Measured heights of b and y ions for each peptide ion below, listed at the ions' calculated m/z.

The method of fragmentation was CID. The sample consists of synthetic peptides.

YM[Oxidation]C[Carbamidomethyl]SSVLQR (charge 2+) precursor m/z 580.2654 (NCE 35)
849.42 | 100 [y7]
311.11 | 24 [b2]
689.39 | 23 [y6]
416.26 | 23 [y3]
498.73 | 20 [y8++]
558.17 | 14 [b4]
515.33 | 14 [y4]
471.14 | 14 [b3]
602.36 | 14 [y5]
303.18 | 10 [y2]
985.41 | 6 [b8]
857.35 | 5 [b7]
645.20 | 5 [b5]
175.12 | 5 [y1]
744.27 | 5 [b6]
425.22 | 2 [y7++]
996.46 | 2 [y8]
345.20 | 1 [y6++]
258.17 | 1 [y4++]

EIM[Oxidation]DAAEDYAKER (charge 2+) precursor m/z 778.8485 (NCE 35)
981.46 | 100 [y8]
666.36 | 99 [y5]
657.79 | 98 [y11++]
910.43 | 81 [y7]
1052.50 | 76 [y9]
714.33 | 47 [y12++]
526.75 | 47 [y9++]
1167.53 | 40 [y10]
503.29 | 23 [y4]
432.26 | 15 [y3]
781.38 | 14 [y6]
304.16 | 14 [y2]
647.27 | 14 [b6]
576.23 | 14 [b5]
1382.58 | 11 [b12]
891.34 | 11 [b8]
584.27 | 10 [y10++]
1314.56 | 7 [y11]
491.24 | 6 [y8++]
1054.40 | 6 [b9]
505.20 | 6 [b4]
1125.44 | 5 [b10]
390.17 | 4 [b3]
627.27 | 3 [b11++]
691.79 | 2 [b12++]
243.13 | 2 [b2]
455.72 | 2 [y7++]
1253.54 | 1 [b11]
391.20 | 1 [y6++]
1427.65 | 1 [y12]

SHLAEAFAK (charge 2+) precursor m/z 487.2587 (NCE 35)
749.42 | 100 [y7]
636.34 | 57 [y6]
225.10 | 54 [b2]
338.18 | 37 [b3]
443.74 | 24 [y8++]
827.40 | 12 [b8]
436.26 | 11 [y4]
365.22 | 9 [y3]
565.30 | 8 [y5]
756.37 | 8 [b7]
538.26 | 7 [b5]
409.22 | 7 [b4]
609.30 | 6 [b6]
218.15 | 4 [y2]
414.21 | 3 [b8++]
147.11 | 2 [y1]
283.15 | 1 [y5++]
375.21 | 1 [y7++]
378.69 | 1 [b7++]
305.15 | 1 [b6++]
205.11 | 1 [b4++]
886.48 | 1 [y8]

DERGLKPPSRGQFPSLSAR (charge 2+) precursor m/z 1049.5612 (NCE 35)
992.05 | 100 [y18++]
962.51 | 35 [y9]
927.53 | 13 [y17++]
849.48 | 8 [y16++]
905.48 | 6 [y8]
1399.74 | 3 [y13]
699.38 | 3 [b6]
926.99 | 2 [b17++]
630.36 | 2 [y6]
777.43 | 1 [y7]
893.48 | 1 [b8]
1118.61 | 1 [y10]
700.38 | 1 [y13++]
1136.62 | 1 [b10]
1924.00 | 1 [b18]
980.52 | 1 [b9]
1697.94 | 1 [y16]
1321.70 | 1 [b12]
1468.77 | 1 [b13]
1527.84 | 1 [y14]
401.18 | 1 [b3]
734.89 | 1 [b13++]
796.43 | 1 [b7]
883.47 | 1 [b16++]
571.28 | 1 [b5]
783.41 | 1 [b14++]
1640.92 | 1 [y15]
1565.82 | 1 [b14]
1302.69 | 1 [y12]
1193.64 | 1 [b11]
1765.93 | 1 [b16]
446.27 | 1 [y4]
568.81 | 1 [b10++]
533.30 | 1 [y5]
1205.64 | 1 [y11]
333.19 | 1 [y3]
458.20 | 1 [b4]
603.32 | 1 [y11++]
661.35 | 1 [b12++]
764.42 | 1 [y14++]
597.32 | 1 [b11++]
1854.05 | 1 [y17]
1652.85 | 1 [b15]
1852.97 | 1 [b17]

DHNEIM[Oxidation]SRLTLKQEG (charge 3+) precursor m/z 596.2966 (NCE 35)
767.90 | 100 [y13++]
253.09 | 31 [b2]
727.87 | 29 [b12++]
710.88 | 23 [y12++]
663.83 | 22 [b11++]
516.30 | 17 [y9++]
556.76 | 17 [b9++]
646.36 | 16 [y11++]
496.18 | 15 [b4]
607.29 | 10 [b10++]
367.14 | 8 [b3]
791.90 | 8 [b13++]
500.22 | 8 [b8++]
461.24 | 8 [y4]
756.30 | 7 [b6]
333.14 | 7 [y3]
609.26 | 6 [b5]
675.37 | 5 [y6]
788.45 | 4 [y7]
422.17 | 4 [b7++]
205.08 | 3 [y2]
843.33 | 3 [b7]
856.43 | 2 [b14++]
338.19 | 2 [y6++]
378.65 | 2 [b6++]
836.43 | 2 [y14++]
1031.58 | 1 [y9]
1213.56 | 1 [b10]
944.55 | 1 [y8]
1326.65 | 1 [b11]
1112.52 | 1 [b9]
305.14 | 1 [b5++]
999.43 | 1 [b8]
231.12 | 1 [y4++]
1178.62 | 1 [y10]
184.07 | 1 [b3++]
1291.70 | 1 [y11]

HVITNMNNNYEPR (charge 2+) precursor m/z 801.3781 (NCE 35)
1365.62 | 100 [y11]
1252.54 | 51 [y10]
792.36 | 26 [y6]
1330.58 | 26 [b11]
906.41 | 23 [y7]
1151.49 | 19 [y9]
272.17 | 17 [y2]
1037.45 | 16 [y8]
237.13 | 12 [b2]
1038.48 | 10 [b9]
696.35 | 9 [b6]
1201.54 | 9 [b10]
350.22 | 8 [b3]
678.32 | 7 [y5]
1464.69 | 6 [y12]
401.21 | 6 [y3]
565.31 | 5 [b5]
564.28 | 5 [y4]
924.44 | 3 [b8]
451.27 | 3 [b4]
732.85 | 3 [y12++]
810.39 | 1 [b7]
714.32 | 1 [b12++]
683.31 | 1 [y11++]
1427.64 | 1 [b12]
519.23 | 1 [y8++]
601.27 | 1 [b10++]
576.25 | 1 [y9++]
405.70 | 1 [b7++]

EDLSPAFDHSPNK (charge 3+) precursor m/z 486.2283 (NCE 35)
550.24 | 100 [b10++]
550.26 | 100 [y10++]
506.72 | 68 [b9++]
506.75 | 68 [y9++]
606.80 | 17 [y11++]
458.22 | 6 [y8++]
582.30 | 2 [y5]
445.19 | 2 [b4]
445.24 | 2 [y4]
844.39 | 1 [y7]
664.32 | 1 [y12++]
598.76 | 1 [b11++]
697.33 | 1 [y6]
613.28 | 1 [b6]
915.43 | 1 [y8]
422.70 | 1 [y7++]
349.17 | 1 [y6++]
875.38 | 1 [b8]
760.35 | 1 [b7]
223.12 | 1 [y4++]
1012.44 | 1 [b9]
1012.48 | 1 [y9]